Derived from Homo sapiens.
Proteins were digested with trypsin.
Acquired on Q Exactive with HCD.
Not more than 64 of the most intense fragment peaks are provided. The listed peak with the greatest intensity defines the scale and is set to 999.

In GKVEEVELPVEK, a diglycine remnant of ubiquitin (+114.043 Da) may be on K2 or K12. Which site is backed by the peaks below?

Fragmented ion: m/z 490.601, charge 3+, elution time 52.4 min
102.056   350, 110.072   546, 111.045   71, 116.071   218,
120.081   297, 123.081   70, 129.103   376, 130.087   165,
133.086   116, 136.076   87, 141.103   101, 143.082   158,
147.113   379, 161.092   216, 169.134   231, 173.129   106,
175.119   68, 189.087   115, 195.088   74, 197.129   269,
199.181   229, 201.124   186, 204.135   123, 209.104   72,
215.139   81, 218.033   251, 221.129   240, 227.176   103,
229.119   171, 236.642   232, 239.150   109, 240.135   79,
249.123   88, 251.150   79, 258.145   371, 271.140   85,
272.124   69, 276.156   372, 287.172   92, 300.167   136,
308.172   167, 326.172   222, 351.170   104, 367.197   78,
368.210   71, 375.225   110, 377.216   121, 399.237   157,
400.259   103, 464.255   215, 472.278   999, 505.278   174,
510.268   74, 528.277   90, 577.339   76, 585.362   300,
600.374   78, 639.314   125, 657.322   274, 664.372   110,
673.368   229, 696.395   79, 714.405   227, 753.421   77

Compatible with y1 at 147.113, y2 at 276.156 and y4 at 472.278: K2. Not compatible: K12. The site is K2, and the peptide is written GK(+114.04)VEEVELPVEK.

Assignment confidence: confident
Matched peaks: y1 at 147.113; y2 at 276.156; y3 at 375.225; y4 at 472.278; y4²⁺ at 236.642; y5 at 585.362; y6 at 714.405; b2 at 300.167; b3 at 399.237; b4 at 528.277; b5 at 657.322; y1-H2O at 129.103; y1-NH3 at 130.087; y2-H2O at 258.145; y6-H2O at 696.395; b4-H2O at 510.268; b5-H2O at 639.314; internal PVE at 326.172; imm. E at 102.056